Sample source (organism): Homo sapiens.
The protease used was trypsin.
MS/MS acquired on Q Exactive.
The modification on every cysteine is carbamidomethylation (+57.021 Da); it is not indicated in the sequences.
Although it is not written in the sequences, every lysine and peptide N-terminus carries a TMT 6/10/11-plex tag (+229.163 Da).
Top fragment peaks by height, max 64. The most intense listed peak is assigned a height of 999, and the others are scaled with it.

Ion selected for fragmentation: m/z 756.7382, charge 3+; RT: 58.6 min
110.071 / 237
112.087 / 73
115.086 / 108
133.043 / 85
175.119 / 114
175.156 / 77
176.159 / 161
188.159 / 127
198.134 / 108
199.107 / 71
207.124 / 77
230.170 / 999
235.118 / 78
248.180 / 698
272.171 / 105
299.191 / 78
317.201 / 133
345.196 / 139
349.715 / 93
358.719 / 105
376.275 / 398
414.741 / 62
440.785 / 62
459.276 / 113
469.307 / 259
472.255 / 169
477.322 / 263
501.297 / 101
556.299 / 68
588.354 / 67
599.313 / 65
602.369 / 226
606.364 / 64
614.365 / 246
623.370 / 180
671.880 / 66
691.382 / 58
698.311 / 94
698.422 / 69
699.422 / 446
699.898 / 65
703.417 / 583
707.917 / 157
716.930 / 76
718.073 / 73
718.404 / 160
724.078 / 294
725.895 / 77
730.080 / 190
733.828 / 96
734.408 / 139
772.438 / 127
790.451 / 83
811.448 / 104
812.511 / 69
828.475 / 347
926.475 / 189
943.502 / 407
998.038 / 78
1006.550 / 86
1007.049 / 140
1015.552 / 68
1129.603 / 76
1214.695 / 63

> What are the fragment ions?
376.275 (y1) | 477.322 (y2) | 606.364 (y3) | 703.417 (y4) | 345.196 (b1) | 501.297 (b2) | 828.475 (b5) | 414.741 (b5(2+)) | 943.502 (b6) | 472.255 (b6(2+)) | 1129.603 (b8) | 699.898 (b10(2+)) | 588.354 (y3-H2O) | 772.438 (y5-H3PO4) | 614.365 (y9-H3PO4(2+)) | 671.880 (y10-H3PO4(2+)) | 811.448 (b5-NH3) | 926.475 (b6-NH3) | 556.299 (b8-H2O(2+)) | 691.382 (b10-NH3(2+)) | 734.408 (b11-H3PO4(2+)) | 317.201 (a1) | 724.078 (precursor-H3PO4(3+)) | 112.087 (R-NH3 immonium) | 230.170 (intact tag)

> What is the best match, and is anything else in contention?
DRVLDDVSIRS(ph)PETK
Confidence: probable, 85%
Not ruled out: DRVLDDVS(ph)IRSPETK (outside chance, 10%)
These differ only in where the modification sits.

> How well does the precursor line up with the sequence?
The calculated m/z is 756.7382, so the error is 0.0 ppm.

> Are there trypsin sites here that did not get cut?
The peptide has 2, after R2 and R10.

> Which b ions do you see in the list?
b1, b2, b5, b6, b8 and b10.